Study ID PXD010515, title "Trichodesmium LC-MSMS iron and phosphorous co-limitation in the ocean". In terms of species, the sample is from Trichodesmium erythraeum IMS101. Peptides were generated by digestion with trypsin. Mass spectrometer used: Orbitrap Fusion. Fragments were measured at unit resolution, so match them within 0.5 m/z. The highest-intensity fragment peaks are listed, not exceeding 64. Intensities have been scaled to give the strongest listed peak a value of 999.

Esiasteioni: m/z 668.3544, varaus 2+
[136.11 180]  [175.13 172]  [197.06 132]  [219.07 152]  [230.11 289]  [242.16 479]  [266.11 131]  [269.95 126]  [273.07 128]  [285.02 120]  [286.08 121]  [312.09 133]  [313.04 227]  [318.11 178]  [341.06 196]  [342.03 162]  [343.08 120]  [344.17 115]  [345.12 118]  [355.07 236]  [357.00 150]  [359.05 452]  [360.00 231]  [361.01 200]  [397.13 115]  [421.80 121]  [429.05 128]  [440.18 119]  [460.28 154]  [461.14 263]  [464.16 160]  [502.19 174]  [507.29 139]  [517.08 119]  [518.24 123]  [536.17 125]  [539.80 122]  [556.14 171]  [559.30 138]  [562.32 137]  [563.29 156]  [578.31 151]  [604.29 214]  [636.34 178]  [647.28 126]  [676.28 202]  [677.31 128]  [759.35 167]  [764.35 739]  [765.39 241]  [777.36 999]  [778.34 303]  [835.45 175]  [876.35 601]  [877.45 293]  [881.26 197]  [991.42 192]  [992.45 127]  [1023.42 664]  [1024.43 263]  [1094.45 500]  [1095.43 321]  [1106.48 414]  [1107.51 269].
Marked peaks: 175.13 y1, 242.16 b3, 285.02 a4 or y2-H2O, 286.08 y2-NH3, 313.04 b4, 460.28 b5, 461.14 y4, 559.30 b6, 562.32 y5, 676.28 y6, 777.36 y7, 778.34 y7 M+1, 876.35 y8, 877.45 y8 M+1, 1023.42 y9, 1024.43 y9 M+1, 1094.45 y10, 1095.43 y10 M+1
Top candidate: AAVAFVTNTASQR
Estimated confidence: secure
Modified residues: none
Calculated mass: 1334.6943 Da
Mass error: -0.0 ppm
Explained intensity: 41%
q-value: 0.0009
Protein: Phycobilisome protein (Tery_0984, Q117G0)
Position in protein: 137-149
Taxon: Trichodesmium erythraeum
Measured neutral mass: 1334.694 Da
Order not fixed by the main ion series: A1-V3, A10-Q12